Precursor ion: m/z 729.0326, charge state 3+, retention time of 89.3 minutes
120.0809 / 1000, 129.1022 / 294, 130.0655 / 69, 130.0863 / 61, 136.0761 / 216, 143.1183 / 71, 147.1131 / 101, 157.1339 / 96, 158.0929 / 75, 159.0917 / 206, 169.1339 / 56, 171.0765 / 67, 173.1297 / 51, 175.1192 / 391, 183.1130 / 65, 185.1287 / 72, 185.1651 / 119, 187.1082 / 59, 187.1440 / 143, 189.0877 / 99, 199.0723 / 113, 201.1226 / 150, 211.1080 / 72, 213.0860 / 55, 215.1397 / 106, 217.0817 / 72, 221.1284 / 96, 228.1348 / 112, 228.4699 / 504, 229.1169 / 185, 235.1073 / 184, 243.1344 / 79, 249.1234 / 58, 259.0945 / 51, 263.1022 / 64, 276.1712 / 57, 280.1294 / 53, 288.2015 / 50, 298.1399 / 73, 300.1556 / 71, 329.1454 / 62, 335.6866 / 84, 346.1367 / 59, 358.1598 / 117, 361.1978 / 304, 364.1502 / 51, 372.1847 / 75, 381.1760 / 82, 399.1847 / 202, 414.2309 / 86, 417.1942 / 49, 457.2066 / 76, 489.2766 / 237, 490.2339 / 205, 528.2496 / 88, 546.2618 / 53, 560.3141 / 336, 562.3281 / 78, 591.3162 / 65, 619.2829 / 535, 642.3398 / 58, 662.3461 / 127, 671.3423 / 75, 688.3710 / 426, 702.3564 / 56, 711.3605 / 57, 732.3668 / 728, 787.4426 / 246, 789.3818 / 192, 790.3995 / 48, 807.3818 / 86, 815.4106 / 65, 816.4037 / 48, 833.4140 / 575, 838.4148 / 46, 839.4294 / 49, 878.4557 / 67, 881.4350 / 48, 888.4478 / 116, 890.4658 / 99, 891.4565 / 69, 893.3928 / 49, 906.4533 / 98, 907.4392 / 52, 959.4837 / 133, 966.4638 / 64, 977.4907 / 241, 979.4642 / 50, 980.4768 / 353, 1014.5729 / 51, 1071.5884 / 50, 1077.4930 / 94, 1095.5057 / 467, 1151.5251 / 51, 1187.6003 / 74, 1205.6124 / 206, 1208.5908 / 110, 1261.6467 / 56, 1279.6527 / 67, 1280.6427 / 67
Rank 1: ESVTFKDVAIDFTLEEWR 0.99
Modifications: none | Elemental formula: C100H149N23O32 | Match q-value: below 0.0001 | Protein's organism: Homo sapiens | Precursor neutral mass: 2184.076 Da | Stretches of unproven order: E1-S2, V3-T4, F5-D7
Annotation: 175.1192 y1, 361.1978 y2, 490.2339 y3, 619.2829 y4, 732.3668 y5, 833.4140 y6, 980.4768 y7, 1095.5057 y8, 1208.5908 y9, 217.0817 b2, 417.1942 b4, 807.3818 b7, 906.4533 b8, 977.4907 b9, 1205.6124 b11, 158.0929 y1-17, 815.4106 y6-18, 1077.4930 y8-18, 199.0723 b2-18, 298.1399 b3-18, 399.1847 b4-18, 546.2618 b5-18, 789.3818 b7-18, 888.4478 b8-18, 959.4837 b9-18, 1187.6003 b11-18, 839.4294 b15-18^2, 189.0877 a2, 878.4557 a8, 157.1339 int(AI-28), 173.1297 int(VT-28), 183.1130 int(VT-18), 185.1287 int(AI), 187.1082 int(SV), 187.1440 int(TL-28), 201.1226 int(VT), 215.1397 int(TL), 221.1284 int(TF-28), 229.1169 int(ID), 235.1073 int(DF-28), 243.1344 int(LE), 249.1234 int(TF), 263.1022 int(DF), 276.1712 int(FK), 300.1556 int(AID), 346.1367 int(DFT-18), 364.1502 int(DFT), 414.2309 int(KDVA), 120.0809 imm(F), 159.0917 imm(W)

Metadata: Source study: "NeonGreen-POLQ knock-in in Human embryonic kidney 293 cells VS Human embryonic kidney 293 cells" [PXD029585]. Sampled organism(s): Homo sapiens. Recorded for this sample: strain: HEK-293T; material: nuclear extract; extract: mNeonGreen-Trap immunoprecipitation. The digestion used trypsin. Which instrument and fragmentation? Orbitrap Exploris 480 and HCD.